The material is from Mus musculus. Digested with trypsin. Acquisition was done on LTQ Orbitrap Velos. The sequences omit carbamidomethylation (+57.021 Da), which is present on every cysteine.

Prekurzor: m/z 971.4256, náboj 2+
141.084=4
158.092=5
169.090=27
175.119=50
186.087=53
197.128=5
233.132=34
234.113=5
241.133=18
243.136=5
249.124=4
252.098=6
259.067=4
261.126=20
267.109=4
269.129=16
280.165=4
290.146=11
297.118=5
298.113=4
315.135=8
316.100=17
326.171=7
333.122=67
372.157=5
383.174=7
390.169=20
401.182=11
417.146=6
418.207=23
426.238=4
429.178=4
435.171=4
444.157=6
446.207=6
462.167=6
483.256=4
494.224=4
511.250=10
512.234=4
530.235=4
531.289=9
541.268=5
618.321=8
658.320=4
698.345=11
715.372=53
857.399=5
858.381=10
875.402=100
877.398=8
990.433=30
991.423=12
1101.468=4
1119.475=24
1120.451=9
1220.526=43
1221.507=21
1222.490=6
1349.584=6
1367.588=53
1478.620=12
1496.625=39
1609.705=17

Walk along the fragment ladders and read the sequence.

Precursor m/z = 971.4256, charge = 2+, neutral mass = 1940.837 Da.

y ions in order from the C-terminus, measured from water plus a proton (19.018):
y1 175.119: +156.101 = R
y2 290.146: +115.027 = D
y3 418.207: +128.061 = Q
y4 531.289: +113.082 = L/I
y5 618.321: +87.032 = S
y6 715.372: +97.051 = P
y7 875.402: +160.030 = C(+57.02)
y8 990.433: +115.031 = D
y9 1119.475: +129.042 = E
y10 1220.526: +101.051 = T
y11 1367.588: +147.062 = F
y12 1496.625: +129.037 = E
y13 1609.705: +113.080 = L/I
Step from the last y ion to MH+: 332.14 = an open gap

The b ions, taken from the N-terminus, build up from a proton (1.007):
b2 186.087: +185.080 = a mass that would fit A + N, or G + Q
b3 333.122: +147.035 = M(+15.99)
b4 446.207: +113.085 = L/I

Reading, N- to C-terminus: {185.080}M(ox)LEFTEDCPSLQDR (unresolved stretches are given as masses). Any L could be I.

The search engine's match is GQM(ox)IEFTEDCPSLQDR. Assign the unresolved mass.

185.080 Da is GQ, whose residues add up to 185.080.
The whole peptide comes to 1940.824 Da, against 1940.837 measured.

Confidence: 90%
Fragment annotation: 158.092 [a2], 175.119 [y1], 186.087 [b2], 233.132 [internal M(ox)I-CO], 243.136 [internal IE], 249.124 [internal FT], 261.126 [internal M(ox)I], 290.146 [y2], 316.100 [b3-NH3], 333.122 [b3], 372.157 [internal M(ox)IE-H2O], 390.169 [internal M(ox)IE], 401.182 [y3-NH3], 418.207 [y3], 429.178 [b4-NH3], 446.207 [b4], 511.250 [b5-CH4SO], 531.289 [y4], 618.321 [y5], 658.320 [b6-CH4SO], 698.345 [y6-NH3], 715.372 [y6], 857.399 [y7-H2O], 858.381 [y7-NH3], 875.402 [y7], 990.433 [y8], 1101.468 [y9-H2O], 1119.475 [y9], 1220.526 [y10], 1349.584 [y11-H2O], 1367.588 [y11], 1478.620 [y12-H2O], 1496.625 [y12], 1609.705 [y13]